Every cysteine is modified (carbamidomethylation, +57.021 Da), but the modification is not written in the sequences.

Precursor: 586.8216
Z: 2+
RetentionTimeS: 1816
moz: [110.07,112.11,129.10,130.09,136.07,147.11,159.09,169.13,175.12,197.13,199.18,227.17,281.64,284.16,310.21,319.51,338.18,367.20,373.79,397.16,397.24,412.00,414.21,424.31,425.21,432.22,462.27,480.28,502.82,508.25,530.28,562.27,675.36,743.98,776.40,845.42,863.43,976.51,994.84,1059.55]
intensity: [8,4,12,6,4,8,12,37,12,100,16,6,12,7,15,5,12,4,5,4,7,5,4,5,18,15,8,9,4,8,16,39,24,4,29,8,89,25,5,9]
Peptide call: none found
Neutral mass: 1171.629 Da

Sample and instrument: The specimen is from Flavobacterium johnsoniae UW101. Recorded for this sample: strain: UW101; material: soluble fraction; extract: SDS-PAGE gel bands, trypsin digest. The digestion used trypsin. What were the spectra measured on? Orbitrap Fusion Lumos.